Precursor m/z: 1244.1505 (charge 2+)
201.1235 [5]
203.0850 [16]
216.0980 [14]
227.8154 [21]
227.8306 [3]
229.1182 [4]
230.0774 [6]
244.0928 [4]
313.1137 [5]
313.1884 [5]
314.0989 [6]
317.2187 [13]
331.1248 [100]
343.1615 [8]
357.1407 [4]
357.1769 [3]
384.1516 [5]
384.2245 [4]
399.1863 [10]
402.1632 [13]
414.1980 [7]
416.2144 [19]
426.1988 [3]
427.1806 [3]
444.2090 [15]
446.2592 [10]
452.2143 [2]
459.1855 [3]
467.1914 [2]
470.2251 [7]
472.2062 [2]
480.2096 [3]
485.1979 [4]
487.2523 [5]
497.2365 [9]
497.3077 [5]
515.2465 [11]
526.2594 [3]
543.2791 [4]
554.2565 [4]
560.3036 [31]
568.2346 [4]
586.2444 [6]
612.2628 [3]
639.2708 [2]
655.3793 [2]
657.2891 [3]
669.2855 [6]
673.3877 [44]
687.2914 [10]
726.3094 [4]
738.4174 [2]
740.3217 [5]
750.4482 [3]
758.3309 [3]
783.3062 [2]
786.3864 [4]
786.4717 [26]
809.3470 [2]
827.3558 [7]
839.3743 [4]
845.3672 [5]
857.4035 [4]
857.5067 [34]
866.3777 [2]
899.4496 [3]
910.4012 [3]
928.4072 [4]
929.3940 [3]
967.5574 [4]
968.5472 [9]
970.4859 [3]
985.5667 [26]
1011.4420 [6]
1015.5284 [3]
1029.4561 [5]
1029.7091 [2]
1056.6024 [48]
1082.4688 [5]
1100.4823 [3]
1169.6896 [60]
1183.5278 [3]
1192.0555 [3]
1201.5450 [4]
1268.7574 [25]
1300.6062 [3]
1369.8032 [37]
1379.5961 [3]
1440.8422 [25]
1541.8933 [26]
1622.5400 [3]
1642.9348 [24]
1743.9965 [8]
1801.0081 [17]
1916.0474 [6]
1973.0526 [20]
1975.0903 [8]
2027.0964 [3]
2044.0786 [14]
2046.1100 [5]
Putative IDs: {"TNDIAGDGTTTATVLAQAILNEGIK": "very high"}
PTMs: none; Elemental formula: C105H179N29O40; Precursor mass error: +0.0 ppm; Explained intensity: 79%; Bonds covered: 21 of 24; Precursor neutral mass: 2486.286 Da; Order taken from the database: T1-N2, G23-K25
Fragment annotation:
- y3, 317.22
- y4, 446.26
- y5, 560.30
- y6, 673.39
- y7, 786.47
- y8, 857.51
- y9, 985.57
- y10, 1056.60
- y11, 1169.69
- y12, 1268.76
- y13, 1369.80
- y14, 1440.84
- y15, 1541.89
- y16, 1642.93
- y17, 1744.00
- y18, 1801.01
- y19, 1916.05
- y20, 1973.05
- y21, 2044.08
- b2, 216.10
- b3, 331.12
- b4, 444.21
- b5, 515.25
- b7, 687.29
- b9, 845.37
- y5-NH3, 543.28
- y6-H2O, 655.38
- y9-H2O, 967.56
- y9-NH3, 968.55
- b3-H2O, 313.11
- b3-NH3, 314.10
- b4-H2O, 426.20
- b4-NH3, 427.18
- b5-H2O, 497.24
- b6-H2O, 554.26
- b7-H2O, 669.29
- b8-H2O, 726.31
- b9-H2O, 827.36
- b10-H2O, 928.41
- b11-H2O, 1029.46
- b12-H2O, 1100.48
- b14-H2O, 1300.61
- a4, 416.21
- a5, 487.25
- int(TV), 201.12
- int(DI), 229.12
- int(ND), 230.08
- int(NE), 244.09
- int(LAQ), 313.19
- int(NDI), 343.16
- int(LNE), 357.18
- int(LAQA), 384.22
- int(NDIA), 414.20

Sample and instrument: The sample was digested using trypsin. Instrument used: Orbitrap Exploris 240.